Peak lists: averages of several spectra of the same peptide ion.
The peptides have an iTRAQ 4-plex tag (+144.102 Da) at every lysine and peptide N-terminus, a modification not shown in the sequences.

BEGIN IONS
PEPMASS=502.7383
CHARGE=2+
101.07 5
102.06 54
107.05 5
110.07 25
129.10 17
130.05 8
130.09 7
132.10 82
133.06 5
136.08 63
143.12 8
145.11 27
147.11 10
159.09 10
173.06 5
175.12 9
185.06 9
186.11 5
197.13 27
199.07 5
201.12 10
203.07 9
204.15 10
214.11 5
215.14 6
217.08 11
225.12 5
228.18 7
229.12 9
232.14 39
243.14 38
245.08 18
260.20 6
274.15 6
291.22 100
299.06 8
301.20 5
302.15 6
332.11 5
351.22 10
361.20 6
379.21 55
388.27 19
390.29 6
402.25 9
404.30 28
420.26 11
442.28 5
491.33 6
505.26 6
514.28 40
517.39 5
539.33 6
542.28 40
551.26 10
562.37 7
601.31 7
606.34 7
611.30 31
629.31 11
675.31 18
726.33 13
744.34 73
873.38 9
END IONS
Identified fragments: y1 at 132.10; b1 at 232.14; b2 at 379.21; b3 at 542.28; b4 at 629.31; b5 at 744.34; b6 at 873.38; y2-18 at 243.14; b2-18 at 361.20; b4-18 at 611.30; b5-18 at 726.33; a1 at 204.15; a2 at 351.22; a3 at 514.28; a4 at 601.31; internal-SD-18 at 185.06; internal-SD at 203.07; internal-DE-28 at 217.08; internal-DE at 245.08; internal-SDE at 332.11; immonium E at 102.06; immonium Y at 136.08; tag ion at 145.11
Leading candidate: SFYSDEL
Confidence: high, 99%
Mods: only the fixed ones; Calculated mass: 1003.4620 Da; Intensity explained: 59%; Backbone bonds with an ion: 6 of 6; Stretches of unproven order: none

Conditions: The sample originates from Plasmodium falciparum. Fragmentation by HCD.